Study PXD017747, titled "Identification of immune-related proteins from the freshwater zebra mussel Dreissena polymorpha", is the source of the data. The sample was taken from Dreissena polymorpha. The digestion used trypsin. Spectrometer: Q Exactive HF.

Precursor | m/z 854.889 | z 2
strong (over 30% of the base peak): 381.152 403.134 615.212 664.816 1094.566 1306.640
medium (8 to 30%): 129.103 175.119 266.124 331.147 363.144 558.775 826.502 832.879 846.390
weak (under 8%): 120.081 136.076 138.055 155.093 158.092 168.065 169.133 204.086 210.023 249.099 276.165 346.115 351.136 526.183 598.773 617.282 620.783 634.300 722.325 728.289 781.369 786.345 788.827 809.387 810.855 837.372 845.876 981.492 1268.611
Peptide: HQDPDITVFPTC(+57.02)TR + a sodium ion in place of a proton (+21.982 Da) (site open) (probable)
Neutral mass: 1707.763 Da
Matched peaks: 175.119 (y1) | 276.165 (y2) | 634.300 (y5) | 781.369 (y6) | 981.492 (y8) | 1094.566 (y9) | 1306.640 (y11) | 722.325 (y12 2+) | 786.345 (y13 2+) | 266.124 (b2) | 403.134 (b3) | 615.212 (b5) | 728.289 (b6) | 158.092 (y1-NH3) | 617.282 (y5-NH3) | 249.099 (b2-NH3) | 845.876 (prec-H2O 2+) | 846.390 (prec-NH3 2+) | 120.081 (immonium F)